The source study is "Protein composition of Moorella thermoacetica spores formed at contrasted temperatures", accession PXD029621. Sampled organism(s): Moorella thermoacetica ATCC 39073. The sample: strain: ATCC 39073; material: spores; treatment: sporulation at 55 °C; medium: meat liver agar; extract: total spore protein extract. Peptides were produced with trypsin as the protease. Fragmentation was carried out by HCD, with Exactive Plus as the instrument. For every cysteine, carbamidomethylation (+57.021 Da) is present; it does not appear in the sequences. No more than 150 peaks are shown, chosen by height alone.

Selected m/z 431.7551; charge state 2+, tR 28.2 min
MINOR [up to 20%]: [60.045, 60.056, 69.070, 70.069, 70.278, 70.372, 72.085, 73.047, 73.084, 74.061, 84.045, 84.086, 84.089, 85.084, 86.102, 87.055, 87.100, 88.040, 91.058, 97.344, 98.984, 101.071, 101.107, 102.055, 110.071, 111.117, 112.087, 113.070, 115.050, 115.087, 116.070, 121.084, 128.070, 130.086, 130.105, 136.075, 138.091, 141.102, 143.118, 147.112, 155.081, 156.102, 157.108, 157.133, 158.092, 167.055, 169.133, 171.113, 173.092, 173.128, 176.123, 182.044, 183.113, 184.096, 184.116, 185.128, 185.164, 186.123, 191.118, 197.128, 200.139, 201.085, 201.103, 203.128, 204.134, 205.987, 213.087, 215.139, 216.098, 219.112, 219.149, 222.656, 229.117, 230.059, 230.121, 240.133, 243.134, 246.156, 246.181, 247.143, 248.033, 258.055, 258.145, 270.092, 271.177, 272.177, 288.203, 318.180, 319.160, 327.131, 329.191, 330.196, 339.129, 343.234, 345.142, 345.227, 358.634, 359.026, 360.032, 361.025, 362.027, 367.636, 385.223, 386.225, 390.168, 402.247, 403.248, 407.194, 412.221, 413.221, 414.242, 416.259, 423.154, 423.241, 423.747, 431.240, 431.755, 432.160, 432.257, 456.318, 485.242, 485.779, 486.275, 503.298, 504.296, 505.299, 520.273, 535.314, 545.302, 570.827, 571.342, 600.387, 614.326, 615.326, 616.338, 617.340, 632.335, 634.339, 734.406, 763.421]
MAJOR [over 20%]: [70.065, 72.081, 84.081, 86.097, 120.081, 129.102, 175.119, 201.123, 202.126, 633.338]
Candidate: KYDLPVK (very strong)
PTMs: none; Molecular formula: C41H67N9O11; Theoretical neutral mass: 861.4960 Da; Precursor mass error: -0.4 ppm; Share of listed intensity explained: 33%; Protein's organism: Moorella thermoacetica
Fragment matches:
mz,ion
70.065,P immonium
72.081,V immonium
73.084,V immonium iso1
84.081,K-17 immonium
85.084,K-17 immonium iso1
86.097,L/I immonium
87.100,L/I immonium iso1
88.040,D immonium
101.107,a1
129.102,y1-18
130.086,y1-17
130.105,y1-18 iso1
136.075,Y immonium
147.112,y1
246.181,y2
343.234,y3
390.168,b3-17
407.194,b3
423.241,precursor-17^2+
423.747,precursor-17^2+ iso1
431.755,precursor^2+
456.318,y4
520.273,b4
571.342,y5
734.406,y6
Apparently also in the isolation window: VFAEAVAR/2 at m/z 431.74, with y1 175.119, y2 246.156, b2 247.143, b3 318.180, y3 345.227, y4 416.259, y5 545.302, y6 616.338